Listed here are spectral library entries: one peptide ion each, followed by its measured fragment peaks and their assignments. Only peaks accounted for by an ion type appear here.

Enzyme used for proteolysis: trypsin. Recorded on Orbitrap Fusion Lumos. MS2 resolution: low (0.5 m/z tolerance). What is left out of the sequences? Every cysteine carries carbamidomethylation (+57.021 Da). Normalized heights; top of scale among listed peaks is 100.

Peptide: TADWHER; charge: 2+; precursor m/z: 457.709
813.42|23 <y(6)+>
742.35|100 <y(5)+>
724.38|6 <y(5)-H2O+>
627.35|47 <y(4)+>
611.33|5 <b(5)+>
448.54|17 <precursor-H2O++>
441.26|36 <y(3)+>
407.32|27 <y(6)++>
371.56|28 <y(5)++>
314.35|14 <y(4)++>
304.25|9 <y(2)+>
288.14|10 <b(3)+>
175.10|8 <y(1)+>
173.06|10 <b(2)+>
159.10|5 <Imm-W>
Estimated confidence: very high

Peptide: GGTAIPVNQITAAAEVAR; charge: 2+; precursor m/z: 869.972
1452.97|2 <y(14)+>
1339.75|100 <y(13)+>
1321.79|3 <y(13)-H2O+>
1242.73|4 <y(12)+>
1143.64|11 <y(11)+>
1029.61|5 <y(10)+>
901.58|6 <y(9)+>
788.53|11 <y(8)+>
687.42|3 <y(7)+>
616.41|2 <y(6)+>
545.33|1 <y(5)+>
400.27|1 <b(5)+>
382.26|2 <b(5)-H2O+>
372.25|3 <a(5)+>
287.18|7 <b(4)+>
269.12|7 <b(4)-H2O+>
216.12|1 <b(3)+>
198.11|2 <b(3)-H2O+>
Estimated confidence: very high

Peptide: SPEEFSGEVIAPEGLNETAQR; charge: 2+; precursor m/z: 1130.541
1947.04|4 <y(18)+>
1817.96|15 <y(17)+>
1670.86|32 <y(16)+>
1652.86|3 <y(16)-H2O+>
1583.84|28 <y(15)+>
1526.85|9 <y(14)+>
1397.81|32 <y(13)+>
1298.74|59 <y(12)+>
1185.68|80 <y(11)+>
1167.62|5 <y(11)-H2O+>
1146.63|3 <b(11)+>
1114.62|100 <y(10)+>
1097.62|6 <y(10)-NH3+>
1096.65|2 <y(10)-H2O+>
1075.58|5 <b(10)+>
1057.58|3 <b(10)-H2O+>
1017.61|3 <y(9)+>
962.48|13 <b(9)+>
944.47|5 <b(9)-H2O+>
934.49|3 <a(9)+>
888.53|13 <y(8)+>
863.40|14 <b(8)+>
845.43|7 <b(8)-H2O+>
835.43|3 <a(8)+>
718.42|4 <y(6)+>
716.39|3 <b(7)-H2O+>
677.35|3 <b(6)+>
659.36|3 <b(6)-H2O+>
590.33|9 <b(5)+>
572.35|3 <b(5)-H2O+>
562.37|5 <a(5)+>
475.32|6 <y(4)+>
443.28|10 <b(4)+>
415.27|2 <a(4)+>
356.26|6 <y(3)-H2O+>
314.25|4 <b(3)+>
Estimated confidence: very high

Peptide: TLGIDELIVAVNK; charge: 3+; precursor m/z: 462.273
1000.64|12 <y(9)+>
756.55|8 <y(7)+>
742.41|22 <b(7)+>
724.40|22 <b(7)-H2O+>
643.42|40 <y(6)+>
629.36|29 <b(6)+>
611.33|28 <b(6)-H2O+ or b(12)-H2O++>
530.36|100 <y(5)+>
500.29|12 <b(5)+>
482.28|7 <b(5)-H2O+>
431.33|58 <y(4)+>
385.21|8 <b(4)+>
357.26|7 <a(4)+>
261.14|22 <y(2)+>
187.11|18 <a(2)+>
Estimated confidence: very high